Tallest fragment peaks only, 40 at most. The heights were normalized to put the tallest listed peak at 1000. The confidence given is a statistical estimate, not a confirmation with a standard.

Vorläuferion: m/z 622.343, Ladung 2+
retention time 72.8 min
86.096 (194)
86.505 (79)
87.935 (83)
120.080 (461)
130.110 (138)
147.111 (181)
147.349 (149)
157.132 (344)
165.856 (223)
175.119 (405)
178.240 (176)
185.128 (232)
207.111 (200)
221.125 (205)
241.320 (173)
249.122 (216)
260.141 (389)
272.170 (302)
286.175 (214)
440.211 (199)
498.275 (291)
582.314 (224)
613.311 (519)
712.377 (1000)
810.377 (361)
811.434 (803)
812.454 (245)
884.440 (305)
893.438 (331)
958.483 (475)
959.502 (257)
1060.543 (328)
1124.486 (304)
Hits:
1. LATFVVDSHVR 0.99
Elemental formula: C56H90N16O16
Matched intensity: 47%
Backbone bonds with an ion: 7 of 10
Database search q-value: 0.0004
Annotation: 175.119: y1+; 498.275: y4+; 613.311: y5+; 712.377: y6+; 811.434: y7+; 185.128: b2+; 286.175: b3+; 157.132: a2+; 249.122: internal TF; 86.096: immonium L/I; 120.080: immonium F

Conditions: The sample: organism: Saccharomyces cerevisiae. Digest: trypsin. Fragmentation by HCD.